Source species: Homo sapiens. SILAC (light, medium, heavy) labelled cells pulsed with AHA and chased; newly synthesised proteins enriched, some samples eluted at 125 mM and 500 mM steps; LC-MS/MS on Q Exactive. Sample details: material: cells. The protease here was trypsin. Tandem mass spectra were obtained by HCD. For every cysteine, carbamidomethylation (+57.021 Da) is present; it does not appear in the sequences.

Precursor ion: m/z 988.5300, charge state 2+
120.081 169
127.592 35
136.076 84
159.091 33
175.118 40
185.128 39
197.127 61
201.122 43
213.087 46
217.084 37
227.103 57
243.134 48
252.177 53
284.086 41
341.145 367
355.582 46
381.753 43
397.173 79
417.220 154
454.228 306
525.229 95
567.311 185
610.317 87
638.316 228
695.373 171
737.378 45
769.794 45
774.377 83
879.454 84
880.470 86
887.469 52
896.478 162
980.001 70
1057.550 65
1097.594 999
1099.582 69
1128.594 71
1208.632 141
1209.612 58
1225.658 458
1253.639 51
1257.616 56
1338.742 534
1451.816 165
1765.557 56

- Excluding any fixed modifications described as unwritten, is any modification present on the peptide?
  No, there is none to report.

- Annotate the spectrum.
  y1 +R 175.118, y3 +QN 417.220, y6 +ELD 774.377, y7 +L 887.469, y9 +PL 1097.594, y10 +Q 1225.658, y11 +I 1338.742, y12 +I 1451.816, y15++ +PDQ 896.478, b4 397.173, b5 +Q 525.229, b6 +I 638.316, b8 +IQ 879.454, y10-NH3 1208.632, a6 610.317, prec-NH3++ 980.001, internal PD 213.087, internal LE 243.134, internal PDQ 341.145, internal PDQI 454.228, internal PDQII 567.311, internal PDQIIQ 695.373

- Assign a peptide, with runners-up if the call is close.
  PSPDQIIQPLLELDQNR
How sure: 99%
Lower-ranked matches: none close

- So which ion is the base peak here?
  m/z 1097.594 is y9: the last 9 residues (PLLELDQNR), charge 1+.

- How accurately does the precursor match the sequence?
  The error is +4.0 ppm relative to the theoretical m/z of 988.5260.

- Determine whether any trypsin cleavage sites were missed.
  It has none.